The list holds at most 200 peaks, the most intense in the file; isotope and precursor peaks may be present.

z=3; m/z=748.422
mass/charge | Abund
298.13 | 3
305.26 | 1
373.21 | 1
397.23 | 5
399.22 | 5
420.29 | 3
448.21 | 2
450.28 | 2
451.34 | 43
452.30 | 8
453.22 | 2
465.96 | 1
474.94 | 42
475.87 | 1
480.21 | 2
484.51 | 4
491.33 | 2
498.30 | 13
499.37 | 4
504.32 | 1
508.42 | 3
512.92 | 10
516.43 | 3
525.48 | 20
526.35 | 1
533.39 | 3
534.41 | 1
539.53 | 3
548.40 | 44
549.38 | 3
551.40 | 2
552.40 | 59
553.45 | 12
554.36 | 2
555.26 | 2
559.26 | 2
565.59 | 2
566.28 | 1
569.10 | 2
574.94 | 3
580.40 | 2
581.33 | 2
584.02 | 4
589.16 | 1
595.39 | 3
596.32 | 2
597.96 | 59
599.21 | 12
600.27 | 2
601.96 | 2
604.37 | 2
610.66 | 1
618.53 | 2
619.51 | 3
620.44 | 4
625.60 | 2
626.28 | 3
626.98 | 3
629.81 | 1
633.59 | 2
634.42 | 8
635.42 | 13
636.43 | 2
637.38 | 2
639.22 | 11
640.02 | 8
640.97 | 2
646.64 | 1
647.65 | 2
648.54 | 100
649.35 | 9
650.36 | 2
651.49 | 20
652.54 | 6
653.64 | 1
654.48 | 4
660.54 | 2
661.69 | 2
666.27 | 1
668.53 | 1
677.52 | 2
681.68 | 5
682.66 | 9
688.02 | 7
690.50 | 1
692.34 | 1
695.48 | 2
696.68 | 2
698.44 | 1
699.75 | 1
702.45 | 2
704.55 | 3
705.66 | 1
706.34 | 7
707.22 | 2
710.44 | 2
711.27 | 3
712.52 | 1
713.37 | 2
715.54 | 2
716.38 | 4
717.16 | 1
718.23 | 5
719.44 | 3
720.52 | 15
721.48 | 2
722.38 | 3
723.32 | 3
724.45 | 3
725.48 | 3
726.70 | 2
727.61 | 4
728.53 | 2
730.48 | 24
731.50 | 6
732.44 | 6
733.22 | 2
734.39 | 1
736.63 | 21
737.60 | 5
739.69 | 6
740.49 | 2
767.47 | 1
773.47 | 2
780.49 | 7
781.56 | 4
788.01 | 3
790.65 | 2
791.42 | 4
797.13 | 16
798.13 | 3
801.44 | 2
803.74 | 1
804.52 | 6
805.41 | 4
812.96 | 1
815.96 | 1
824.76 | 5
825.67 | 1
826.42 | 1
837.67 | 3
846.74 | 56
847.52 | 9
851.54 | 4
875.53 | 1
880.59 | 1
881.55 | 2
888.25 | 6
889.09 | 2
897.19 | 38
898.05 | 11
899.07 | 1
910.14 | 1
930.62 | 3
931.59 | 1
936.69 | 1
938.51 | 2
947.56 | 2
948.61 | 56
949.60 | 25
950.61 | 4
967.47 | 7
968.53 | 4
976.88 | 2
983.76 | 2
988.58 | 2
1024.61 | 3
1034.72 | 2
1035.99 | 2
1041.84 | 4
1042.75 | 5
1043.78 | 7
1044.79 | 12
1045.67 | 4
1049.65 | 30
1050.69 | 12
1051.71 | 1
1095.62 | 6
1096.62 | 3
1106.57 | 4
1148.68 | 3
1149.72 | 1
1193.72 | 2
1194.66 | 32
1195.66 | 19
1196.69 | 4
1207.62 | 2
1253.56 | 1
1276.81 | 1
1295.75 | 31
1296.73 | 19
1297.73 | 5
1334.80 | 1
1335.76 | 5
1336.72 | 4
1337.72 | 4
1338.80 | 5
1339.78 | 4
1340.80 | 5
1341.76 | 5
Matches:
* [TMTpro]-SVQGQYGAVTPAEVTK[TMTpro], 0.99
Explained intensity: 60%; Backbone bonds with an ion: 11 of 15; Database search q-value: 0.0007; Protein match: Poly(rC)-binding protein 4 (PCBP4, P57723); Position in protein: 200-215; Species: Homo sapiens; Specificity: one end was not made by the enzyme; Order not fixed by the main ion series: S1-Q5
Peak identities:
ion	m/z
y1	451.34
y1 isotope	452.30
y6^2+	474.94
b7^2+	512.92
y7^2+	525.48
b8^2+	548.40
y2	552.40
y2 isotope	553.45
b9^2+	597.96
b10^2+	648.54
y3	651.49
y3 isotope	652.54
y11^2+	720.52
y4	780.49
y4 isotope	781.56
b13^2+	797.13
b5	804.52
b14^2+	846.74
y5	851.54
b15^2+	897.19
y6-18	930.62
y6-18 isotope	931.59
y6	948.61
y6 isotope	949.60
b6	967.47
b6 isotope	968.53
b7	1024.61
y7	1049.65
y7 isotope	1050.69
b8	1095.62
b8 isotope	1096.62
y8	1148.68
y8 isotope	1149.72
b9	1194.66
b9 isotope	1195.66
b10	1295.75
b10 isotope	1296.73

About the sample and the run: The sample was taken from Homo sapiens. Experimental condition: material: retina (macular punch inferior to fovea); mixed in multiplex: post-mortem interval 12 h and 18 h, 7 donors; fraction: high pH fraction 26% acetonitrile. Proteins were subjected to digestion with trypsin. Instrument and fragmentation method: Orbitrap Eclipse, CID. Fragments were measured at unit resolution, so match them within 0.5 m/z.